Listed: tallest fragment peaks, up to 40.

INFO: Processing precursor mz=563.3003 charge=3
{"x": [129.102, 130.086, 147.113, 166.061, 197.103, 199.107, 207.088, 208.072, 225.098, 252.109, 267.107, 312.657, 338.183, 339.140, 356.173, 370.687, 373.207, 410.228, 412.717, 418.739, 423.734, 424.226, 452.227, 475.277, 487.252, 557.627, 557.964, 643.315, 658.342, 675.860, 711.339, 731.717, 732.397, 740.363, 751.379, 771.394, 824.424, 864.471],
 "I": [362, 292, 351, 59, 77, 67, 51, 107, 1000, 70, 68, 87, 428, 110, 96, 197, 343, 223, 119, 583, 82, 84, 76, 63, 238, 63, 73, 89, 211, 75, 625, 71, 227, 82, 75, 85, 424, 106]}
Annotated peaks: 147.11: y1 +K, 373.21: y3 +PE, 487.25: y4 +N, 312.66: y5++ +H, 711.34: y6 +S, 356.17: y6++, 824.42: y7 +L, 412.72: y7++, 675.86: y11++, 732.40: y12++ +I, 225.10: b2 +SH, 338.18: b3 +I, 751.38: b6 +K(gg)NG, 864.47: b7 +L, 658.34: b11++, 771.39: b13++ +PE, 129.10: y1-H2O, 130.09: y1-NH3, 207.09: b2-H2O, 423.73: b7-H2O++, 424.23: b7-NH3++, 197.10: a2, 557.63: prec-NH3+++, 252.11: int. HN, 339.14: int. SHN, 452.23: int. LSHN, 557.96: prec-NH3+++ 13C
Likeliest peptide: SHIK(gg)NGLLSHNPEK (prob. 99%)
Modifications: a diglycine remnant of ubiquitin on K4
Share of listed intensity explained: 78%
Bonds covered: 9 of 13
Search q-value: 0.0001
Source protein: 55 kDa erythrocyte membrane protein (Mpp1, P70290)
Position in protein: 296-309
Organism: Mus musculus

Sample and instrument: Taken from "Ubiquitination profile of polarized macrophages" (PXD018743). The sample is from Mus musculus. Experimental condition: material: macrophages; treatment: lipopolysaccharide; extract: K-ε-GG ubiquitin remnant peptide enrichment. Peptides were generated by digestion with trypsin. Instrument and fragmentation method: Q Exactive, HCD.